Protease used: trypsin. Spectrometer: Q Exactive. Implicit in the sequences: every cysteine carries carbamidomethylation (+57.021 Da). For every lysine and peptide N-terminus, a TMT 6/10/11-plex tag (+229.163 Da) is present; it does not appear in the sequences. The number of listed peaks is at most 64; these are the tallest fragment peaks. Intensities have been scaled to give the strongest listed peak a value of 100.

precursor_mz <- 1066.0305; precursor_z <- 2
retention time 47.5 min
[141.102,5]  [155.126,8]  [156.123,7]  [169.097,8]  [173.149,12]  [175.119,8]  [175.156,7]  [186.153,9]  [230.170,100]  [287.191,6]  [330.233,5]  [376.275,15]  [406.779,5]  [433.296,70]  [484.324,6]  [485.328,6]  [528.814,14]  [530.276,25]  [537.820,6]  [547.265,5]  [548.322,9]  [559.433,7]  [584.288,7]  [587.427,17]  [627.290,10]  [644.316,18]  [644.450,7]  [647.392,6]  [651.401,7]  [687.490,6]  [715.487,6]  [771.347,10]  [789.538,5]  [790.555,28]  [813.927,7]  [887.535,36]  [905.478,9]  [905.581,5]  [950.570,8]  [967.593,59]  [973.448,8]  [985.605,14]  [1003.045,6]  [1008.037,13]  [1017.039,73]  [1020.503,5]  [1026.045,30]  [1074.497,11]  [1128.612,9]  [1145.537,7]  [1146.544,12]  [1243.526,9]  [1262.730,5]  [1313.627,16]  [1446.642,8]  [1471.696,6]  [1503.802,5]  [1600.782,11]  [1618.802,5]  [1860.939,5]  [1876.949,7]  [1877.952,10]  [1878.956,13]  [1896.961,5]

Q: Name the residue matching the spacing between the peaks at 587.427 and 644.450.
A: A difference of 57.023 is observed; it matches glycine (G), residue mass 57.021.

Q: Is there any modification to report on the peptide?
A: Yes, namely phosphorylation on S7.

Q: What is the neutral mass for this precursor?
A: 2130.046 Da, where the mass equals 2 times (m/z − 1.00728).

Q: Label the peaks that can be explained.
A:
  230.17 whole tag
  376.28 y1
  433.30 y2
  548.32 y3
  559.43 a1
  587.43 b1
  644.45 b2
  647.39 y4
  687.49 a3
  715.49 b3
  887.54 b5
  905.48 y6
  1017.04 precursor-H3PO4 2+
  1020.50 y7
  1128.61 b8-H3PO4
  1146.54 y9-H3PO4
  1446.64 y13-H3PO4
  1600.78 b12-H3PO4

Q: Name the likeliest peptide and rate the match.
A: KGAGDGS[+79.9663]DEEVDGK
Estimated probability: 0.99

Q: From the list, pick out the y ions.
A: y1, y2, y3, y4, y6 and y7.

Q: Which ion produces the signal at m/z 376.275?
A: That peak, m/z 376.275, is y1: the last residue (K), charge 1+.